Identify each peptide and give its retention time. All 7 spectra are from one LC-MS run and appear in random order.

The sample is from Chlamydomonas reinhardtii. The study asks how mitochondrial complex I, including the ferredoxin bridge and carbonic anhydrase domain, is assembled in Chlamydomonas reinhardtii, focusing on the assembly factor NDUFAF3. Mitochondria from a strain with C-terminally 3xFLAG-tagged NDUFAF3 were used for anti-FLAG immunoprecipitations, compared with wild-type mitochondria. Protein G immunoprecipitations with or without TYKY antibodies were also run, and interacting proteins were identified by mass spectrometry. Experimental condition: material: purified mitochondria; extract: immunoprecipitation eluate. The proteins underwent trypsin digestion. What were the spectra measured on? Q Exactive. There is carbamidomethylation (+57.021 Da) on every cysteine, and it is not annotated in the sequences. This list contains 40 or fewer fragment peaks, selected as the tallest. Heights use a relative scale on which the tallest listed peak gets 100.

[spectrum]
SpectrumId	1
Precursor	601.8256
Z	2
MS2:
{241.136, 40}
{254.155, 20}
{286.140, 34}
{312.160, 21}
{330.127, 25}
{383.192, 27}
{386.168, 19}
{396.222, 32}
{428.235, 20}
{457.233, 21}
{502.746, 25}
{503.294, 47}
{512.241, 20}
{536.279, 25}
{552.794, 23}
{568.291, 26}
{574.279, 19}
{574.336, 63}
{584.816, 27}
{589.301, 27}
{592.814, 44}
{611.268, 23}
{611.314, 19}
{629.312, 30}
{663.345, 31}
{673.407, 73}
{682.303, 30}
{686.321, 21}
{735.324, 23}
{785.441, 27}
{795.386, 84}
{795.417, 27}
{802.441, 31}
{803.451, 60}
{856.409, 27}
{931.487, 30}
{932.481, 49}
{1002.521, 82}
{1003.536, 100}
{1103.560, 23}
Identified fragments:
m/z 503.294: y4
m/z 574.336: y5 +A
m/z 673.407: y6 +V
m/z 802.441: y7 +E
m/z 931.487: y8 +E
m/z 1002.521: y9 +A
m/z 1103.560: y10 +T
m/z 629.312: b6
m/z 383.192: b4-18
m/z 512.241: b5-18
m/z 592.814: p-18^2
m/z 330.127: internal AEE
Candidate: VTAEEVAAWVK
Probability correct: 99%
Retention time: 36.5 min

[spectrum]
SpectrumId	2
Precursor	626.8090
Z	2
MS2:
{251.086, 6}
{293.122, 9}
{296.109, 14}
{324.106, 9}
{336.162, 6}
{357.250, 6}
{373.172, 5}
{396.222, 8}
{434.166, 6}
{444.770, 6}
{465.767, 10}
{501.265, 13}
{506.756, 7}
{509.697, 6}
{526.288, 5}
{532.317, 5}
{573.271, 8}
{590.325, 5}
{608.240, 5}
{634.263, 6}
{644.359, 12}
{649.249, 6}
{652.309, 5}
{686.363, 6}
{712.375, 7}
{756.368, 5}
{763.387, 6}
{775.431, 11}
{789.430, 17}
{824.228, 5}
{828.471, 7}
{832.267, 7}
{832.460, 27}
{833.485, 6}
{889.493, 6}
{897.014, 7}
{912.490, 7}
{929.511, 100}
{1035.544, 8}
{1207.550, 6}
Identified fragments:
m/z 357.250: y3 +PLK
m/z 775.431: y7
m/z 832.460: y8 +G
m/z 929.511: y9 +P
m/z 324.106: b2 +CY
m/z 634.263: b6
m/z 912.490: y9-17
m/z 296.109: a2
m/z 573.271: internal PGGVFD
Candidate: CYPGGVFDPLK
Probability correct: 99%
Retention time: 37.4 min

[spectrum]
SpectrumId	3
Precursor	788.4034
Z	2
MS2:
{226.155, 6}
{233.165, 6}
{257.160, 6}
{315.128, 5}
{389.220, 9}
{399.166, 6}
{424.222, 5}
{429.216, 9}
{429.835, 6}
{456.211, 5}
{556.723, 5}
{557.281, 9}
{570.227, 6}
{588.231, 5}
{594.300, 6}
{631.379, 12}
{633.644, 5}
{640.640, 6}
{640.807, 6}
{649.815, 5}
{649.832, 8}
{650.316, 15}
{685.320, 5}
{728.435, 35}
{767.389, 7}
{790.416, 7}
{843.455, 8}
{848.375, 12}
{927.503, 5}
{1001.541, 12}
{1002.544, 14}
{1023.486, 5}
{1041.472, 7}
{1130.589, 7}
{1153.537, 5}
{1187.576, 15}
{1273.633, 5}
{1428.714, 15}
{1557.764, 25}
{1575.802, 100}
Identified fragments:
m/z 631.379: y5
m/z 728.435: y6 +P
m/z 843.455: y7 +D
m/z 1001.541: y9 +GT
m/z 1130.589: y10 +E
m/z 1187.576: y11 +G
m/z 594.300: y11^2
m/z 1428.714: y13 +LQ
m/z 389.220: b3 +FLQ
m/z 848.375: b8
m/z 257.160: y2-18
m/z 649.815: y12-17^2
m/z 429.216: b4-17
m/z 557.281: b5-18
m/z 233.165: a2
m/z 1575.802: p
m/z 315.128: internal QGE
m/z 1002.544: y9 M+1
Candidate: FLQGEGTDPKEVQK
Probability correct: 99%
Retention time: 15.1 min

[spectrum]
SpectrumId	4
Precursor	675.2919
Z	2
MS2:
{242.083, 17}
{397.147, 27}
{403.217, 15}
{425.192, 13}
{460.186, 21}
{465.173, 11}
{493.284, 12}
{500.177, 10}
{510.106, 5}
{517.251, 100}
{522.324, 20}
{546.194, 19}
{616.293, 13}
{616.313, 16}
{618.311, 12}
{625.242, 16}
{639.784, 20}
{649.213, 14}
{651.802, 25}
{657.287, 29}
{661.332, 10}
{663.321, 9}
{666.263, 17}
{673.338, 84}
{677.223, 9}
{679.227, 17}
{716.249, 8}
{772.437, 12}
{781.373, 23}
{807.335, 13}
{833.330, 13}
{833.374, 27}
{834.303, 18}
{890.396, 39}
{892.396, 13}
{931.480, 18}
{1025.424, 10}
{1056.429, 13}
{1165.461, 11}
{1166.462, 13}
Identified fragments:
m/z 403.217: y3 +PMR
m/z 517.251: y5 +GG
m/z 616.313: y6 +V
m/z 673.338: y7 +G
m/z 833.374: y8 +C
m/z 890.396: y9 +G
m/z 1165.461: y11 +DC
m/z 639.784: y12^2 +L
m/z 460.186: b4
m/z 833.330: b8
m/z 716.249: b7-18
m/z 1166.462: y11 M+1
Candidate: ALDCGCGVGGPMR
Probability correct: 99%
Retention time: 19.5 min

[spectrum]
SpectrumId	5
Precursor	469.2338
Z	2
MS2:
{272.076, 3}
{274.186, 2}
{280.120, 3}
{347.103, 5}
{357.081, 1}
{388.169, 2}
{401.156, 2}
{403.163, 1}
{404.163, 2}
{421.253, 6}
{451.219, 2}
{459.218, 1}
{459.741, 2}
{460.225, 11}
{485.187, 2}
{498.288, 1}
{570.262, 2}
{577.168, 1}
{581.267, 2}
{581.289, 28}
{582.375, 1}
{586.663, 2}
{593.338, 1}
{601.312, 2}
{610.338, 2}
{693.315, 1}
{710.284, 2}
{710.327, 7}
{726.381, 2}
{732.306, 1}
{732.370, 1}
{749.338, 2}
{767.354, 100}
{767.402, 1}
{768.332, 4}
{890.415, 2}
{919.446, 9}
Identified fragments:
m/z 274.186: y2 +VR
m/z 421.253: y3 +F
m/z 581.289: y4 +C
m/z 710.327: y5 +E
m/z 767.354: y6 +G
m/z 693.315: y5-17
m/z 749.338: y6-18
m/z 460.225: p-18^2
m/z 347.103: internal GEC
Candidate: GIGECFVR
Probability correct: 99%
Retention time: 24.4 min

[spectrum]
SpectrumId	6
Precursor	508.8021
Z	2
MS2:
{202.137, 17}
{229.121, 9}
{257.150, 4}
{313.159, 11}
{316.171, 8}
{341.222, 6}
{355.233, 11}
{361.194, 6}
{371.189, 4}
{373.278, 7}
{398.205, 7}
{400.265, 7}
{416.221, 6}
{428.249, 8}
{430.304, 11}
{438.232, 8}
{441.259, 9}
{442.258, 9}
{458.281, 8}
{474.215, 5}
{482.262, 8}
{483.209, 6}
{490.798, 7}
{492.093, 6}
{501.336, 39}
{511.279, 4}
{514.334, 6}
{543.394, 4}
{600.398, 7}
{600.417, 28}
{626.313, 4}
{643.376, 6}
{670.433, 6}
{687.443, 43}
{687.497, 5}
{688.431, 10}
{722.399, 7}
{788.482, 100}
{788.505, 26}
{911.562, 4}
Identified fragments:
m/z 373.278: y3 +LIK
m/z 430.304: y4 +G
m/z 501.336: y5 +A
m/z 600.417: y6 +V
m/z 687.443: y7 +S
m/z 788.482: y8 +T
m/z 229.121: b2 +DL
m/z 626.313: b7-18
m/z 341.222: internal VAGL
m/z 355.233: internal AGLI
Candidate: DLTSVAGLIK
Probability correct: 99%
Retention time: 40.3 min

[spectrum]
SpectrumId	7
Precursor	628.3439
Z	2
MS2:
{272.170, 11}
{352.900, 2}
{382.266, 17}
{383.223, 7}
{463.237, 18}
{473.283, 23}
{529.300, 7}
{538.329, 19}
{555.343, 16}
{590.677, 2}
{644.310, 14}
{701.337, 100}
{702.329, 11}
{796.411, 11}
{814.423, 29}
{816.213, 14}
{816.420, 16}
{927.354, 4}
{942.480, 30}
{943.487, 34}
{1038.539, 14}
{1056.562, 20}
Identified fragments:
m/z 272.170: y2 +PR
m/z 644.310: y5 +DAW
m/z 701.337: y6 +G
m/z 814.423: y7 +L
m/z 942.480: y8 +Q
m/z 555.343: b5
m/z 796.411: y7-18
m/z 463.237: y8-17^2
m/z 1038.539: y9-17
m/z 538.329: b5-17
m/z 943.487: y8 M+1
Candidate: SLLQLGDAWPR
Probability correct: 99%
Retention time: 45.1 min